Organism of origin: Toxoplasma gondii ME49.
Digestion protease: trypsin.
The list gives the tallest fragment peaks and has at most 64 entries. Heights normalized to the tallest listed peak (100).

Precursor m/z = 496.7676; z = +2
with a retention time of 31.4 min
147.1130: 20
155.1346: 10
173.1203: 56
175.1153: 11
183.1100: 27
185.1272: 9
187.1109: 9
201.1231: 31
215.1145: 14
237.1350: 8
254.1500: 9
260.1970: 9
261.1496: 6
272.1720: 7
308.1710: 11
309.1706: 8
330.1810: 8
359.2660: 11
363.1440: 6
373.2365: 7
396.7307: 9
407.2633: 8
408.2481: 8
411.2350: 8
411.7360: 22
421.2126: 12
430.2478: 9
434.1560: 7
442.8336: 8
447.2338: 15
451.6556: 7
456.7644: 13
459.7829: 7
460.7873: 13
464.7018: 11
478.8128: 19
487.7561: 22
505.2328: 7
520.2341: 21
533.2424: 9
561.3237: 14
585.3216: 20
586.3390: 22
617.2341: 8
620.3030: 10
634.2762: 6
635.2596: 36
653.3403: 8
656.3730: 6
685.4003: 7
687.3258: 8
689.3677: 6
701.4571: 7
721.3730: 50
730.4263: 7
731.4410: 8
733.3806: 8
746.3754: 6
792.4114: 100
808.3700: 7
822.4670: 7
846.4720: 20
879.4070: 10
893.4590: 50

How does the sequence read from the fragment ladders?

The precursor sits at m/z 496.7676 with charge 2+, so the neutral mass is 991.521 Da.

y-ion series, C-terminus onward, starting at 19.018 (water plus a proton):
y1 147.1130: +128.0952 = K
y2 260.1970: +113.0840 = L/I
y3 359.2660: +99.0690 = V
y ion 721.3730: +362.1070 = residues not identified by this step
y ion 792.4114: +71.0384 = A
y ion 893.4590: +101.0476 = T
Last y ion to MH+: 99.07 = V

Result: VTA<gap 362.1070>VLK, incomplete where a mass is shown. L stands for leucine or isoleucine, which have the same mass.

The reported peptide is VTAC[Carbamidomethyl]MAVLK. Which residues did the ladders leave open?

362.1070 = C[Carbamidomethyl]MA (calculated 362.108)
The whole peptide comes to 991.519 Da, against 991.521 measured.

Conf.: 0.99
Matched peaks:
- 147.11: y1
- 201.12: b2
- 254.15: b3-H2O
- 260.20: y2
- 359.27: y3
- 434.16: int AC[Carbamidomethyl]MA
- 447.23: y8^2+
- 721.37: y6
- 792.41: y7
- 893.46: y8